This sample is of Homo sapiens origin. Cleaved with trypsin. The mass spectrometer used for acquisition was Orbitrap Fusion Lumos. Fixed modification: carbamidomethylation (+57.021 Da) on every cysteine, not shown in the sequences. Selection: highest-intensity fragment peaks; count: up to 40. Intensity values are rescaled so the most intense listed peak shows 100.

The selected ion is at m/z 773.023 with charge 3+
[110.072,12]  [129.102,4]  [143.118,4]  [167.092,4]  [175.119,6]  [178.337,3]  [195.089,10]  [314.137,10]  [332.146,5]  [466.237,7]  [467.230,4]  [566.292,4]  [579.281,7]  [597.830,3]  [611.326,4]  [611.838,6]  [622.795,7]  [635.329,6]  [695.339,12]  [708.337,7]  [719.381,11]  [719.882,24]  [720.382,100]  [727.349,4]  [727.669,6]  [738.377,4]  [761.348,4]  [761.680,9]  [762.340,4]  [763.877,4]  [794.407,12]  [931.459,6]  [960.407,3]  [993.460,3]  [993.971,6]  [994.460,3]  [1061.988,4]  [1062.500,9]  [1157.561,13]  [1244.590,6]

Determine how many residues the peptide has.
20 residues in total.

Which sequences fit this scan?
GHHGQEEQGLSPEHVEVYER
Chance of being right: 99%

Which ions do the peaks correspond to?
110.072 immonium H, 167.092 a2, 175.119 y1, 195.089 b2, 314.137 b3-H2O, 332.146 b3, 466.237 y7^2, 467.230 y3, 566.292 y4, 579.281 y9^2, 622.795 y10^2, 695.339 y5, 762.340 b14^2, 794.407 y6, 931.459 y7, 960.407 b9, 993.460 y17^2, 1061.988 y18^2, 1157.561 y9, 1244.590 y10

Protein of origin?
Protamine-2 (PRM2, P04554), residues 27 to 46.

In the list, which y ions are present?
y1, y3, y4, y5, y6, y7, y9, y10, y17 and y18.

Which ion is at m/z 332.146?
That's b3 at m/z 332.146, in other words the first 3 residues (GHH), charge 1+.

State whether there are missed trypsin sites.
No missed cleavages.